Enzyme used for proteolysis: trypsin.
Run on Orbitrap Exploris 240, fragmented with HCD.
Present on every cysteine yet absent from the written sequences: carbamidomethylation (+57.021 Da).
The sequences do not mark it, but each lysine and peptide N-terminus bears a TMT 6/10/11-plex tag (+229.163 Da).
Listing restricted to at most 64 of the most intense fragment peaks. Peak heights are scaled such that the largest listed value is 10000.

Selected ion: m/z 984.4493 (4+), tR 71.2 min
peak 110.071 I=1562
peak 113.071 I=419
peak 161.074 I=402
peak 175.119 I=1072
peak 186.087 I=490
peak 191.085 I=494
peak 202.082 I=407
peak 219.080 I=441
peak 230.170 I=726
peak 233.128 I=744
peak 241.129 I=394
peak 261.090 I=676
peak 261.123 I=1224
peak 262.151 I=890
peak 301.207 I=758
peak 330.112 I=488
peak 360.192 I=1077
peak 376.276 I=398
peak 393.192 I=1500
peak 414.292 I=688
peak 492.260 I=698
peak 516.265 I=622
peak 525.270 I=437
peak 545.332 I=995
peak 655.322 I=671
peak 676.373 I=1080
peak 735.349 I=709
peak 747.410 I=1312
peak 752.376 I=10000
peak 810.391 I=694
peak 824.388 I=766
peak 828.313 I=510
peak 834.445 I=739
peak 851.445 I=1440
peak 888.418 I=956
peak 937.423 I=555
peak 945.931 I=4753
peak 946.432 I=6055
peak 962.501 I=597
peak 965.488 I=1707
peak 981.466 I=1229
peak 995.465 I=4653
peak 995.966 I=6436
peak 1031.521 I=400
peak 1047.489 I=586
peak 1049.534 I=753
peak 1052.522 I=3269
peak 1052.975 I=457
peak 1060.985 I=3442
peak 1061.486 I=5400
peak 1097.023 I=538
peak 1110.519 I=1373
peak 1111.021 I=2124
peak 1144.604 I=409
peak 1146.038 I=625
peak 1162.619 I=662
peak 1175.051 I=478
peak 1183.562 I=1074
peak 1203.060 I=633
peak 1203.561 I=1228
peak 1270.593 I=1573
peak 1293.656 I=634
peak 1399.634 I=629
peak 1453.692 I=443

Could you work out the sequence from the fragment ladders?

At charge 4+, a precursor m/z of 984.4493 gives a neutral mass of 3933.768 Da.

y series, C-terminal end first, starting from the mass of water plus a proton (19.018):
y1 175.119: +156.101 = R
y2 262.151: +87.032 = S
y3 393.192: +131.041 = M
y4 492.260: +99.068 = V
y5 655.322: +163.062 = Y
y6 752.376: +97.054 = P
y7 851.445: +99.069 = V
y8 965.488: +114.043 = N
y9 1052.522: +87.034 = S
y10 1183.562: +131.040 = M
y11 1270.593: +87.031 = S
y12 1399.634: +129.041 = E
Subtracting the last y ion from MH+: 2535.14 = a gap that this step does not resolve

b-ion ladder, read starting at the N-terminus, from a single proton (1.007):
b1 301.207: +300.200 = A with the terminal +229.16
b2 414.292: +113.085 = L/I
b3 545.332: +131.040 = M
b4 676.373: +131.041 = M
b5 747.410: +71.037 = A
b6 834.445: +87.035 = S
b7 962.501: +128.056 = Q
b8 1049.534: +87.033 = S
b9 1162.619: +113.085 = L/I
b10 1293.656: +131.037 = M
b11 1453.692: +160.036 = C(+57.02)

Joining the ladders at b 1453.692 and y 1399.634: 1082.46 = a gap that this step does not resolve

So far the sequence reads ALMMASQSLMC{1082.46}ESMSNVPYVMSR, with masses in place of the unread parts. I and L are not distinguished.

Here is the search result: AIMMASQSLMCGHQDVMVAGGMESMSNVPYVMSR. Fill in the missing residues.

The gap of 1082.46 is GHQDVMVAGGM, calculated 1082.464.
Its calculated mass is 3933.771 Da, and the precursor gives 3933.768.

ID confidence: high
Annotation:
175.119 → y1
262.151 → y2
393.192 → y3
492.260 → y4
655.322 → y5
752.376 → y6
851.445 → y7
965.488 → y8
1052.522 → y9
1183.562 → y10
1270.593 → y11
1399.634 → y12
301.207 → b1
414.292 → b2
545.332 → b3
676.373 → b4
747.410 → b5
834.445 → b6
962.501 → b7
1049.534 → b8
1162.619 → b9
1293.656 → b10
1453.692 → b11
824.388 → b13++
888.418 → b14++
945.931 → b15++
995.465 → b16++
1060.985 → b17++
1110.519 → b18++
1146.038 → b19++
1203.060 → b21++
735.349 → y6-NH3
1031.521 → b8-H2O
1144.604 → b9-H2O
937.423 → b15-NH3++
186.087 → int(AGG)
191.085 → int(SM-CO)
202.082 → int(SN)
219.080 → int(SM)
233.128 → int(PY-CO)
261.090 → int(ME)
261.123 → int(PY)
360.192 → int(VPY)
110.071 → immonium H
230.170 → whole tag
946.432 → b15++ iso1
995.966 → b16++ iso1
1061.486 → b17++ iso1
1111.021 → b18++ iso1
1203.561 → b21++ iso1